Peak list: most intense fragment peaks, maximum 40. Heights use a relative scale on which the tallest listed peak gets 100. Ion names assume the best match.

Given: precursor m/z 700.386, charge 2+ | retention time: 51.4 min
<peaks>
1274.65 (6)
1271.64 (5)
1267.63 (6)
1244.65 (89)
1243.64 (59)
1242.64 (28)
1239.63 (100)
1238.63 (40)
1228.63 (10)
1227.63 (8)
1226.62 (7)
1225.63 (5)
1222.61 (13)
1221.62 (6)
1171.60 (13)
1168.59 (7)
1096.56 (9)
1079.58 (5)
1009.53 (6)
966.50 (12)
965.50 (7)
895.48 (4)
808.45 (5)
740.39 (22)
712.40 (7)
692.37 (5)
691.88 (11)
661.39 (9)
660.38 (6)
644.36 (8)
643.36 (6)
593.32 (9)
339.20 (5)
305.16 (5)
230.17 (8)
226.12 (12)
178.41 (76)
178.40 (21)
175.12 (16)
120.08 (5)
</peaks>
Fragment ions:
740.39  b4
175.12  y1
593.32  b3
965.50  b6
712.40  a4
660.38  y5
643.36  y5-NH3
120.08  imm(F)
305.16  y2-NH3
Shortlist:
1. (+304.21)-SNSFPQIFR, probability 75%

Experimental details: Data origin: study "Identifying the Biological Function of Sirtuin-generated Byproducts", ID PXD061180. Sample source (organism): Homo sapiens. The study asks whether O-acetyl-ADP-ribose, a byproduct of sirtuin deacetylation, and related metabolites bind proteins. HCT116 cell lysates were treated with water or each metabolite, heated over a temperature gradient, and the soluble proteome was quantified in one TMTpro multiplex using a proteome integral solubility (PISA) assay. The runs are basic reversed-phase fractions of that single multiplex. Recorded for this sample: strain: HCT116; material: cell lysate; extract: soluble fraction after 48-58 °C heat gradient; multiplexed treatments: water control, O-acetyl-ADP-ribose, ADP-ribose, nicotinamide, NAD, AMP (1 mM each). Enzyme: trypsin. The mass spectrometer used was Orbitrap Fusion Lumos, with HCD as the fragmentation method.